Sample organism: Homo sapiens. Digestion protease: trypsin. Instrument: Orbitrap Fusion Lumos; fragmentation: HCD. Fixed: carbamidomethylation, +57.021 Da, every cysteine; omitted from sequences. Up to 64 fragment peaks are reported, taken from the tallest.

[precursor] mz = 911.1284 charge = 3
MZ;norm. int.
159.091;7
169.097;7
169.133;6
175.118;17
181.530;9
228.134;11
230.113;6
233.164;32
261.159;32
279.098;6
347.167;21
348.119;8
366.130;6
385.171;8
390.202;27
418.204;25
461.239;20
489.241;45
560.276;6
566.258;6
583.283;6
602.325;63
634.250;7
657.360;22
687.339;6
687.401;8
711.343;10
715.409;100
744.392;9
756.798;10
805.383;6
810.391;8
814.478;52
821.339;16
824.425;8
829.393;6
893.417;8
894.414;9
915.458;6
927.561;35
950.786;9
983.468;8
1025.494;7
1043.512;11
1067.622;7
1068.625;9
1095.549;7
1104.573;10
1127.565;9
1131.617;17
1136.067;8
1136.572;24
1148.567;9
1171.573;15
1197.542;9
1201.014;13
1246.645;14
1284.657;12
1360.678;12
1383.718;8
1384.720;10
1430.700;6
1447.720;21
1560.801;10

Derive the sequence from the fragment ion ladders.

The precursor is at m/z 911.1284, its charge is 3+, and its neutral mass is 2730.363 Da.

y ladder from the C-terminus, baseline water + proton = 19.018:
y1 175.118: +156.100 = R
y3 347.167: +172.049 = tentatively D + G, order unknown
y4 418.204: +71.037 = A
y5 489.241: +71.037 = A
y6 602.325: +113.084 = L/I
y7 715.409: +113.084 = L/I
y8 814.478: +99.069 = V
y9 927.561: +113.083 = L/I
y11 1131.617: +204.056 = tentatively G + M(+15.99), order unknown
y12 1246.645: +115.028 = D
y13 1360.678: +114.033 = N
y14 1447.720: +87.042 = S
y15 1560.801: +113.081 = L/I
Step from the final y ion to the whole peptide (MH+): 1170.57 = an unread stretch

In the b series, reading runs from the N-terminus and begins at a proton (1.007):
b2 261.159: +260.152 = tentatively F + L/I, order unknown
b3 390.202: +129.043 = E
b4 461.239: +71.037 = A
b6 657.360: +196.121 = tentatively P + V, order unknown
b7 744.392: +87.032 = S
b9 915.458: +171.066 = tentatively G + N, order unknown
b10 1043.512: +128.054 = Q
b11 1171.573: +128.061 = Q
b12 1284.657: +113.084 = L/I

From these steps alone: <gap 260.152>EA<gap 196.121>S<gap 171.066>QQLSND<gap 204.056>LVLLAA<gap 172.049>R. Each L may be isoleucine.

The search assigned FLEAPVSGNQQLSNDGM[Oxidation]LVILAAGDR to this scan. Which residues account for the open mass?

FL accounts for the 260.152 gap (calc. 260.152).
PV accounts for the 196.121 gap (calc. 196.121).
GN accounts for the 171.066 gap (calc. 171.064).
GM[Oxidation] accounts for the 204.056 gap (calc. 204.057).
GD accounts for the 172.049 gap (calc. 172.048).
Peptide mass: 2730.365 Da (calculated).

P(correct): 99%
Peak identities: 175.118 = y1, 347.167 = y3, 418.204 = y4, 489.241 = y5, 602.325 = y6, 715.409 = y7, 814.478 = y8, 927.561 = y9, 1131.617 = y11, 1246.645 = y12, 1360.678 = y13, 1447.720 = y14, 1560.801 = y15, 1136.067 = y22^2, 261.159 = b2, 390.202 = b3, 461.239 = b4, 657.360 = b6, 744.392 = b7, 915.458 = b9, 1043.512 = b10, 1171.573 = b11, 1284.657 = b12, 1067.622 = y11-CH4SO, 1383.718 = y14-CH4SO, 1430.700 = y14-NH3, 1127.565 = y22-NH3^2, 233.164 = a2, 169.097 = int. AP, 583.283 = int. PVSGNQ, 1068.625 = y11-CH4SO+i, 1384.720 = y14-CH4SO+i